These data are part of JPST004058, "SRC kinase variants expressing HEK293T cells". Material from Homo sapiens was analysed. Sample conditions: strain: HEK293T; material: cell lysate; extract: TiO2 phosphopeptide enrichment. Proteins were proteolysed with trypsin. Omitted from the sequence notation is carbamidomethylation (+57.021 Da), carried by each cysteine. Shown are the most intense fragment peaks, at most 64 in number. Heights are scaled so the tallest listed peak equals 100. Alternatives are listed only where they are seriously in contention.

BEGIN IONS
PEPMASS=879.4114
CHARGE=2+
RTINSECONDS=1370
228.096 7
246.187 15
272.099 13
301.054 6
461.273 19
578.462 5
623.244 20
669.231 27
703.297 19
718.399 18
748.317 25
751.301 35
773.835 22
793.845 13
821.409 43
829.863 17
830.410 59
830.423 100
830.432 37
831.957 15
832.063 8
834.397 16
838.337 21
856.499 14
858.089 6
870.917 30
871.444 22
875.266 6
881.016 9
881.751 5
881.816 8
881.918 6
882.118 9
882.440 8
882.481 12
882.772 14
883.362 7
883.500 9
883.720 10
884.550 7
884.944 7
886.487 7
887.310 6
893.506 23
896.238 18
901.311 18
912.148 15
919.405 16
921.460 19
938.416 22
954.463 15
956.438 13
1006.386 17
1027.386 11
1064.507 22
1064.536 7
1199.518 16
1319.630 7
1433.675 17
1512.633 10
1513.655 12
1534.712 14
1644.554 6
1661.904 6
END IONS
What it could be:
  RAS[Phospho]DLAGSVDTGSAGSVK: 0.90
Modified residues: phosphorylation on S3
Molecular formula: C67H117N22O31P
Backbone bonds with an ion: 7 of 17
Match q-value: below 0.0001
Protein: Caskin-1 (CASKIN1, Q8WXD9)
Stretches of unproven order: R1-L5, D10-S13, A14-S16, V17-K18
Fragment annotation:
y5: 461.273
b5: 623.244
b16-NH3^2+: 748.317
b7: 751.301
y9: 821.409
precursor-H3PO4^2+: 830.423
b8: 838.337
b9-H2O: 919.405
b10-H3PO4: 954.463
y12: 1064.536
b16: 1512.633
y16-NH3: 1513.655